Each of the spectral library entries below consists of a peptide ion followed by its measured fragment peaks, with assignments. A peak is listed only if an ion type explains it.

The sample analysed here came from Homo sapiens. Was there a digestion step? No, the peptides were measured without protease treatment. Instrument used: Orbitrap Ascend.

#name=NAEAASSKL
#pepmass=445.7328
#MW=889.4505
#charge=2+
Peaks
132.102 | 303 (y1+)
158.093 | 462 (a2+)
169.061 | 197 (b2-NH3+)
186.087 | 360 (b2+)
260.197 | 179 (y2+)
298.103 | 102 (b3-NH3+)
315.131 | 278 (b3+)
347.229 | 132 (y3+)
434.261 | 261 (y4+)
505.298 | 358 (y5+)
576.336 | 749 (y6+)
687.370 | 285 (y7-H2O+)
705.377 | 999 (y7+)
776.418 | 101 (y8+)
$$$$
Estimated probability: 0.99

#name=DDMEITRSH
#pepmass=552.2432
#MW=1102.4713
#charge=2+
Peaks
110.071 | 205 (imm. H)
156.077 | 109 (y1+)
203.067 | 194 (a2+)
225.099 | 59 (y2-H2O+)
231.062 | 150 (b2+)
307.175 | 99 (y5++)
362.102 | 132 (b3+)
362.690 | 63 (y6-H2O++)
399.210 | 199 (y3+)
437.218 | 470 (y7++)
491.146 | 239 (b4+)
494.730 | 107 (y8++)
500.258 | 783 (y4+)
543.239 | 226 (precursor-H2O++)
613.342 | 999 (y5+)
724.373 | 133 (y6-H2O+)
742.384 | 959 (y6+)
861.381 | 121 (b7+)
873.428 | 269 (y7+)
948.404 | 136 (b8+)
$$$$
Estimated probability: 0.99